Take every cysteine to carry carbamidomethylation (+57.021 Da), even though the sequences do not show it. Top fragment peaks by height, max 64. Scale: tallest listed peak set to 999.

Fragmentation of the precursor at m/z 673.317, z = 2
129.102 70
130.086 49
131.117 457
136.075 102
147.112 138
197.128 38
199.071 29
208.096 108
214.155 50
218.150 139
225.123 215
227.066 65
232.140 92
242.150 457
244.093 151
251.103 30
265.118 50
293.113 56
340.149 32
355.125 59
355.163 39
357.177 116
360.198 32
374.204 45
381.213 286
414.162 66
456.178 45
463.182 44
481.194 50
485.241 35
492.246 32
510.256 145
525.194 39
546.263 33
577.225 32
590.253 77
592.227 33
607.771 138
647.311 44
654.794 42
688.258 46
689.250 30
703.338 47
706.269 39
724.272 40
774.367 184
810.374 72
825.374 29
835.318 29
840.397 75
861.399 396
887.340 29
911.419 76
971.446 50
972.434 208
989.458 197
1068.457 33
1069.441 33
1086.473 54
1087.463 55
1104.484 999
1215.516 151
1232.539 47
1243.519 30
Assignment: LQDQSTYEYAK
Match probability: 99%
Next best: none
Modifications: none; Formula: C59H88N14O22; Matched intensity: 70%; Organism: Flavobacterium johnsoniae; Order not fixed by the main ion series: T6-Y7
Marked peaks:
1104.484: y9
242.150: b2
861.399: y7
381.213: y3
225.123: b2-NH3
972.434: y8-NH3
989.458: y8
774.367: y6
1215.516: y10-NH3
244.093: int(QD)
510.256: y4
218.150: y2
147.112: y1
607.771: y10-H2O 2+
357.177: b3
136.075: Imm-Y
129.102: y1-H2O
293.113: int(YE)
1087.463: y9-NH3
1086.473: y9-H2O
971.446: y8-H2O
481.194: int(STYE)
214.155: a2
265.118: int(TY)
130.086: y1-NH3
1232.539: y10
456.178: int(YEY)
485.241: b4
340.149: b3-NH3
492.246: y4-H2O
Probably co-isolated: GTDYTYTADGQR/2 at m/z 674.29, with y3 360.198, y5 546.263, y6 647.311, y7 810.374, y8 911.419

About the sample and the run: Origin (species): Flavobacterium johnsoniae UW101. The sample: strain: UW101; extract: SDS-PAGE gel bands, trypsin digest. The proteins underwent trypsin digestion. Instrument | Orbitrap Fusion Lumos.